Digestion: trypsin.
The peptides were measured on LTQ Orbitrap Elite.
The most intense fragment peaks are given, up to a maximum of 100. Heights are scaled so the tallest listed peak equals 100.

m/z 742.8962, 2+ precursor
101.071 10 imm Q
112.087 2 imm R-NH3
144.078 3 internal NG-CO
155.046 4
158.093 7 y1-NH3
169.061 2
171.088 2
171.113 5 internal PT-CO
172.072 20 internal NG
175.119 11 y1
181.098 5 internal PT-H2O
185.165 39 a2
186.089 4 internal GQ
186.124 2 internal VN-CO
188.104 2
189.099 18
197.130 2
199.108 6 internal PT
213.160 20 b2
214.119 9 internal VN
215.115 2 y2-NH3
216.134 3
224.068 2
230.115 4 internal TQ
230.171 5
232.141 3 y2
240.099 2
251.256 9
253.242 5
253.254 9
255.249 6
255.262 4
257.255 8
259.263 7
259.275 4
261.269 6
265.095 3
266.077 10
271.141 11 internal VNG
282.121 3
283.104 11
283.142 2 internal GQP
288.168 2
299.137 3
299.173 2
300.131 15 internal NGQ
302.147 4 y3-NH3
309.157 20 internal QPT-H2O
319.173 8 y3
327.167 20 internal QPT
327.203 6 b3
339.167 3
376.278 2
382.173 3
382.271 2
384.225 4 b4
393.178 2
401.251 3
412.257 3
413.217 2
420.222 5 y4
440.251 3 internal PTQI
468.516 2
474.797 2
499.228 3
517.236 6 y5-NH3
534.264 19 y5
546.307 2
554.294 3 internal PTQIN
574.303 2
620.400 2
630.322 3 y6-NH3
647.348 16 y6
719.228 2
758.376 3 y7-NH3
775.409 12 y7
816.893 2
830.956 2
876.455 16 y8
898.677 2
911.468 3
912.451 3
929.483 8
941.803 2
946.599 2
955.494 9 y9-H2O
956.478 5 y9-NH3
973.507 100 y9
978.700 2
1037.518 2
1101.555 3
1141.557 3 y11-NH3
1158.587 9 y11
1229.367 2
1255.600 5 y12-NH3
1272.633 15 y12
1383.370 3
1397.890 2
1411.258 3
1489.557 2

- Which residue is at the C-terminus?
  Arginine, symbol R.

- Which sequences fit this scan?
  IVNGQPTQINTSGR, probability 0.99

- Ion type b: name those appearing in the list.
  b2, b3 and b4.

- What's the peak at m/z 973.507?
  That's y9 at m/z 973.507, in other words the last 9 residues (PTQINTSGR), charge 1+.